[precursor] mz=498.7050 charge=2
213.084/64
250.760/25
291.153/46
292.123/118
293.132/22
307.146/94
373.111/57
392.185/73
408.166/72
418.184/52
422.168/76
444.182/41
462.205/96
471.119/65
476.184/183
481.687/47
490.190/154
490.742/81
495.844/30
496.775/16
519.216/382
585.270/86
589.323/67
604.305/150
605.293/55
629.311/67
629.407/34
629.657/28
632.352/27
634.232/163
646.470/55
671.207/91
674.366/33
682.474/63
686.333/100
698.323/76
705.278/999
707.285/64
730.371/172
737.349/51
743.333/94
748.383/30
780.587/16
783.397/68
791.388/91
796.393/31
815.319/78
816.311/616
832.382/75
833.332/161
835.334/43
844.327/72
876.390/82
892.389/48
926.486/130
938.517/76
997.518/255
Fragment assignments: 307.146 -> y2, 422.168 -> y3, 519.216 -> y4, 634.232 -> y5, 705.278 -> y6, 833.332 -> y7, 292.123 -> b2, 815.319 -> y7-18, 816.311 -> y7-17, 408.166 -> y7-18^2, 490.190 -> precursor-17^2, 213.084 -> int(DP), 373.111 -> int(PDC[Carbamidomethyl])
Possible sequences:
1) YQADPDC[Carbamidomethyl]K (near certain)
Modifications: carbamidomethylation on C7; Molecular formula: C41H61N11O16S; Monoisotopic mass: 995.4018 Da; Intensity explained: 49%; Backbone bonds with an ion: 6 of 7; Precursor neutral mass: 995.395 Da; Residues whose order the peaks leave open: C7-K8

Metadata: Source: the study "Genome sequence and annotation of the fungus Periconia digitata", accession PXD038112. Derived from Periconia digitata. Recorded for this sample: strain: Y3 (CNCM I-4278); material: mycelium. Protease: trypsin. Acquisition was done on timsTOF Pro.